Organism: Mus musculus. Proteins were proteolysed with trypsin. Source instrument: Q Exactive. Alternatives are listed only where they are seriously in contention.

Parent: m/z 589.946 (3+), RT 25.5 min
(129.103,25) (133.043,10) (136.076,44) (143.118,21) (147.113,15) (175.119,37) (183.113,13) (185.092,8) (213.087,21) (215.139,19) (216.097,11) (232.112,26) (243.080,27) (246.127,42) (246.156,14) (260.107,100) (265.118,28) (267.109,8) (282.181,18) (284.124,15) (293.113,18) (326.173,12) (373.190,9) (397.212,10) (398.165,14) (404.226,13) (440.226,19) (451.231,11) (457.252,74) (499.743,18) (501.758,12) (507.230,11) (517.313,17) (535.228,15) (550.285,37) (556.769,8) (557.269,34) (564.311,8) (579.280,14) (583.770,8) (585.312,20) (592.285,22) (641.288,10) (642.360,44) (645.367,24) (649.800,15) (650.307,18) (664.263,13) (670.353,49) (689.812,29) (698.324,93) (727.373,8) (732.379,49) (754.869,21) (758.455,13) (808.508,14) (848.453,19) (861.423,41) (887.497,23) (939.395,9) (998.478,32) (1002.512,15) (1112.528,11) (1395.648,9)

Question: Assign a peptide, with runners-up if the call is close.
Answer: VC[+57.0215]LPDANHEFQPGQR, probability 99%

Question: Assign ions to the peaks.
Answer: 133.043 -> imm(C(cam)), 175.119 -> y1, 185.092 -> PD-CO internal, 213.087 -> PD internal, 232.112 -> a2, 260.107 -> b2, 267.109 -> HE internal, 284.124 -> PDA internal, 326.173 -> LPD internal, 373.190 -> b3, 397.212 -> LPDA internal, 398.165 -> PDAN internal, 440.226 -> y4-NH3, 457.252 -> y4, 499.743 -> y8^2, 535.228 -> PDANH internal, 556.769 -> y9^2, 583.770 -> y10-NH3^2, 585.312 -> y5, 592.285 -> y10^2, 641.288 -> y11-NH3^2, 649.800 -> y11^2, 650.307 -> y11^2+i, 689.812 -> y12-NH3^2, 698.324 -> y12^2, 732.379 -> y6, 754.869 -> y13^2, 861.423 -> y7, 998.478 -> y8, 1112.528 -> y9, 1395.648 -> y12

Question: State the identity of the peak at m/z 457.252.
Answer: The peak at m/z 457.252 is y4: the last 4 residues (PGQR), charge 1+.

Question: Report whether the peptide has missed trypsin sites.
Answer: No missed cleavages.